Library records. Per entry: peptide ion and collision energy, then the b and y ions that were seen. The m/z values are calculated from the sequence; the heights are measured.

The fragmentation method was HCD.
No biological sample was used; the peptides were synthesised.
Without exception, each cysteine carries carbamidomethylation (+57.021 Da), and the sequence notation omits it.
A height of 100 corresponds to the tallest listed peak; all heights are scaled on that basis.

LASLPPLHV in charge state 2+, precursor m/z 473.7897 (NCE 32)
118.086/1 (y1)
185.128/21 (b2)
255.145/16 (y2)
272.160/15 (b3)
281.671/12 (y5²⁺)
368.229/2 (y3)
465.282/12 (y4)
562.335/100 (y5)
675.419/3 (y6)
762.451/9 (y7)
833.488/6 (y8)

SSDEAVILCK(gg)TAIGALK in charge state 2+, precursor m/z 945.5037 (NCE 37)
147.113/28 (y1)
175.071/13 (b2)
260.197/33 (y2)
290.098/42 (b3)
331.234/13 (y3)
388.255/76 (y4)
419.141/37 (b4)
490.178/100 (b5)
501.340/45 (y5)
538.300/7 (y9²⁺)
572.377/45 (y6)
589.246/46 (b6)
673.424/46 (y7)
915.562/23 (y8)
1075.593/61 (y9)
1188.677/76 (y10)
1301.761/57 (y11)
1400.829/16 (y12)

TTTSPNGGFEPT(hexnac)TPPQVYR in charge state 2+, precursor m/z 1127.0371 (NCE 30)
175.119/4 (y1)
203.103/5 (b2)
338.182/7 (y2)
391.182/1 (b4)
437.251/4 (y3)
659.299/1 (b7)
662.362/6 (y5)
759.415/100 (y6)
860.462/11 (y7)
863.389/3 (b9)
931.950/1 (y15²⁺)
992.432/8 (b10)
1025.990/3 (y17²⁺)
1089.485/1 (b11)
1261.642/22 (y9)
1390.685/6 (y10)
1537.753/1 (y11)
1594.775/1 (y12)
1651.796/1 (y13)
1862.892/1 (y15)

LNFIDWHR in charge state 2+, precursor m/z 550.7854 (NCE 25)
175.119/16 (y1)
228.134/90 (b2)
312.178/13 (y2)
363.688/3 (y5²⁺)
375.203/47 (b3)
437.222/55 (y6²⁺)
488.287/4 (b4)
494.243/58 (y7²⁺)
498.257/35 (y3)
603.314/4 (b5)
613.284/88 (y4)
726.368/74 (y5)
789.393/3 (b6)
873.437/100 (y6)
926.452/6 (b7)
987.480/21 (y7)

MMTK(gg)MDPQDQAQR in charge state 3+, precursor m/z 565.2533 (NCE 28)
175.119/24 (y1)
263.088/19 (b2)
303.178/7 (y2)
309.154/4 (y5²⁺)
364.136/4 (b3)
374.215/19 (y3)
421.709/100 (y7²⁺)
426.674/2 (b6²⁺)
479.223/7 (y8²⁺)
502.273/27 (y4)
606.274/8 (b4)
617.300/65 (y5)
665.812/14 (y10²⁺)
716.336/56 (y11²⁺)
737.314/6 (b5)
745.359/18 (y6)
781.856/19 (y12²⁺)
842.411/46 (y7)
852.341/22 (b6)
957.438/15 (y8)
1088.479/17 (y9)

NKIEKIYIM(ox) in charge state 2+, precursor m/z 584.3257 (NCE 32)
166.053/100 (y1)
243.145/38 (b2)
279.137/41 (y2)
356.229/32 (b3)
442.201/25 (y3)
445.261/3 (b7²⁺)
527.304/11 (y8²⁺)
555.285/8 (y4)
613.367/7 (b5)
683.380/14 (y5)
726.451/12 (b6)
812.422/39 (y6)
889.514/13 (b7)
925.506/40 (y7)
1002.598/7 (b8)

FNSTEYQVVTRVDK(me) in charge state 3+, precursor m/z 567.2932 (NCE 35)
161.128/40 (y1)
262.119/45 (b2)
276.155/11 (y2)
316.690/1 (y5²⁺)
349.151/5 (b3)
366.224/5 (y6²⁺)
375.224/7 (y3)
415.758/10 (y7²⁺)
479.788/24 (y8²⁺)
531.325/8 (y4)
561.319/72 (y9²⁺)
625.841/59 (y10²⁺)
632.373/25 (y5)
676.364/41 (y11²⁺)
719.880/100 (y12²⁺)
731.441/51 (y6)
776.902/33 (y13²⁺)
830.509/54 (y7)
958.568/40 (y8)
1121.631/28 (y9)
1250.674/12 (y10)

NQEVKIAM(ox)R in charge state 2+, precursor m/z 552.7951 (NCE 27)
175.119/12 (y1)
243.109/100 (b2)
322.154/8 (y2)
367.223/5 (y6²⁺)
372.151/79 (b3)
393.191/44 (y3)
431.744/27 (y7²⁺)
471.220/42 (b4)
495.774/37 (y8²⁺)
506.276/74 (y4)
599.315/5 (b5)
634.370/98 (y5)
712.399/17 (b6)
733.439/71 (y6)
783.436/5 (b7)
862.482/76 (y7)
930.471/4 (b8)

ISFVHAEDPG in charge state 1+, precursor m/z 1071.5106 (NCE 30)
173.092/9 (y2)
348.192/14 (b3)
447.260/11 (b4)
584.319/57 (b5)
625.258/43 (y6)
655.356/57 (b6)
724.326/7 (y7)
784.399/33 (b7)
871.394/4 (y8)
899.426/100 (b8)

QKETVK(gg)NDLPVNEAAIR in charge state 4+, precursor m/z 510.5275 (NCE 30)
175.119/22 (y1)
180.124/2 (y3²⁺)
257.161/3 (b2)
280.164/1 (y5²⁺)
288.203/20 (y2)
337.185/4 (y6²⁺)
359.240/75 (y3)
386.203/4 (b3)
414.732/1 (b6²⁺)
430.277/76 (y4)
435.246/10 (y8²⁺)
487.251/4 (b4)
529.267/5 (b8²⁺)
559.320/47 (y5)
585.809/40 (b9²⁺)
586.320/36 (b5)
606.323/2 (y11²⁺)
634.336/9 (b10²⁺)
673.363/100 (y6)
683.870/9 (b11²⁺)
740.891/7 (b12²⁺)
772.431/11 (y7)
805.413/2 (b13²⁺)
869.484/11 (y8)
1170.611/5 (b9)

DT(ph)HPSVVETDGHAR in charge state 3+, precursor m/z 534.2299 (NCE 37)
175.119/29 (y1)
192.111/12 (y3²⁺)
220.622/16 (y4²⁺)
246.156/19 (y2)
278.135/12 (y5²⁺)
328.659/13 (y6²⁺)
383.215/15 (y3)
440.236/100 (y4)
442.715/4 (y8²⁺)
555.263/53 (y5)
584.291/7 (y11²⁺)
618.192/6 (b5)
656.311/80 (y6)
717.260/13 (b6)
785.354/72 (y7)
816.329/4 (b7)
884.422/30 (y8)
983.490/9 (y9)
1070.522/10 (y10)